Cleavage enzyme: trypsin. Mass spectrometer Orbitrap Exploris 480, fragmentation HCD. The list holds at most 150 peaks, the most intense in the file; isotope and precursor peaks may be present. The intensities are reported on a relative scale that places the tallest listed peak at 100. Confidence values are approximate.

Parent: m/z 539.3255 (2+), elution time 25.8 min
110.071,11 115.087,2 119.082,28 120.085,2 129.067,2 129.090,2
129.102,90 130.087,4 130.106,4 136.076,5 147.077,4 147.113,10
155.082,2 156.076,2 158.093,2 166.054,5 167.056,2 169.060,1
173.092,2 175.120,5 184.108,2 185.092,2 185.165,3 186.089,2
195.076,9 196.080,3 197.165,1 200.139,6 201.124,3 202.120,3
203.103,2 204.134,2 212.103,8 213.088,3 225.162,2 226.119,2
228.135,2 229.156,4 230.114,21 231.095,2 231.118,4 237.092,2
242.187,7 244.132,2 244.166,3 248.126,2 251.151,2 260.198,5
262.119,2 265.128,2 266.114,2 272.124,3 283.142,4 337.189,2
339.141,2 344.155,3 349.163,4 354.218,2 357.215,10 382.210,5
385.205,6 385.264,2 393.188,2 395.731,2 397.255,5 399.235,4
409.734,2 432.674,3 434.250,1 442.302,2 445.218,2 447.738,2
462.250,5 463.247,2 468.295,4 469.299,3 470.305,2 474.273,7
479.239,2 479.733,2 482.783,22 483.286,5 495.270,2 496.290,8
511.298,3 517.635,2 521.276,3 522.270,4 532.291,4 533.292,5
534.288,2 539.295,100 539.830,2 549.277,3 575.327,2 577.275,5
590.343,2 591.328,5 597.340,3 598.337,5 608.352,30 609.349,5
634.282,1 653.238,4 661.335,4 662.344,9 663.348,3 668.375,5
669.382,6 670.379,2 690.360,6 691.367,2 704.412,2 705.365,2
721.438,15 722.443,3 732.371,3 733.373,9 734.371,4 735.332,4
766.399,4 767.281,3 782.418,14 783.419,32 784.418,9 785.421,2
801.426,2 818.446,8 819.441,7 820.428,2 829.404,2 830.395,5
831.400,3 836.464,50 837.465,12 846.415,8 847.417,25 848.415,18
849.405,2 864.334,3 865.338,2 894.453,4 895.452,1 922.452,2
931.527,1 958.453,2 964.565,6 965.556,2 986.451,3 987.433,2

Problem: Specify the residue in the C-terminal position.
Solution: Residue: lysine (K).

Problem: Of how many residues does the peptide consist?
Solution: The peptide has 9 residues.

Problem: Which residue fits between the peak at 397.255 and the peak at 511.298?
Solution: Here the gap is 114.043, a match for asparagine (N) with its residue mass of 114.043.

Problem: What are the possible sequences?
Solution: IKDLPNHLK
Estimated confidence: 99%

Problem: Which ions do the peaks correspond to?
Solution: 147.113 y1; 260.198 y2; 397.255 y3; 511.298 y4; 608.352 y5; 721.438 y6; 836.464 y7; 964.565 y8; 482.783 y8(2+); 242.187 b2; 357.215 b3; 818.446 b7; 409.734 b7(2+); 931.527 b8; 129.102 y1-H2O; 130.087 y1-NH3; 591.328 y5-NH3; 704.412 y6-NH3; 474.273 y8-NH3(2+); 225.162 b2-NH3; 801.426 b7-NH3; 349.163 internal-PNH; 462.250 internal-LPNH; 110.071 imm(H); 130.106 y1-H2O+i; 483.286 y8(2+)+i; 722.443 y6+i; 837.465 y7+i